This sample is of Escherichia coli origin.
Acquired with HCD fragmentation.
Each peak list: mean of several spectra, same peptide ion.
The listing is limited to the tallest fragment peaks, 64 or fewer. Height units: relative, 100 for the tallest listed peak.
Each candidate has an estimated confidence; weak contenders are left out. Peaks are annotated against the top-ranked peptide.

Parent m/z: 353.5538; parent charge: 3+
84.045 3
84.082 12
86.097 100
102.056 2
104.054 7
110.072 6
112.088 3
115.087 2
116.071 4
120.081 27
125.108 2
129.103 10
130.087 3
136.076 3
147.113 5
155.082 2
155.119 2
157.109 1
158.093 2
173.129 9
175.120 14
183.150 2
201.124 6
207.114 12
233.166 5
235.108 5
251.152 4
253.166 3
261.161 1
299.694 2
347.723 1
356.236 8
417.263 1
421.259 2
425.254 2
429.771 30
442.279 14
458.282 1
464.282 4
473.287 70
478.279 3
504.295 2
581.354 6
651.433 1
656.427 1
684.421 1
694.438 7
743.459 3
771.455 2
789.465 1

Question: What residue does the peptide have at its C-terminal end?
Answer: Arginine (R).

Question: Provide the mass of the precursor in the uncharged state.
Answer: It comes to 1057.640 Da, via (m/z − 1.00728) × 3.

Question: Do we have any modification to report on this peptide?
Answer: No, there is none to report.

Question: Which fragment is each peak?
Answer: [(175.120, "y1 +R"), (442.279, "y4 +PGL"), (299.694, "y5^2+ +R"), (356.236, "y6^2+ +I"), (429.771, "y7^2+ +F"), (473.287, "y8^2+ +S"), (201.124, "b2 +LS"), (771.455, "b7"), (157.109, "y1-18"), (158.093, "y1-17"), (425.254, "y4-17"), (581.354, "y5-17"), (694.438, "y6-17"), (347.723, "y6-17^2+"), (421.259, "y7-17^2+"), (464.282, "y8-18^2+"), (173.129, "a2"), (743.459, "a7"), (155.082, "internal PG"), (207.114, "internal SF-28"), (233.166, "internal FI-28"), (235.108, "internal SF"), (261.161, "internal FI"), (417.263, "internal FIR"), (504.295, "internal SFIR"), (86.097, "imm(L/I)"), (112.088, "imm(R-17)"), (120.081, "imm(F)")]

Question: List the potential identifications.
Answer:
* LSFIRPGLR: 99%

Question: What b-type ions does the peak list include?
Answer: b2 and b7.

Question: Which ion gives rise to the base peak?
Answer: Peak at m/z 86.097, assigned imm(L/I): the immonium ion of leucine or isoleucine.

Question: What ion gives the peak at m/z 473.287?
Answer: m/z 473.287 is due to y8^2+, that is, the last 8 residues (SFIRPGLR), charge 2+.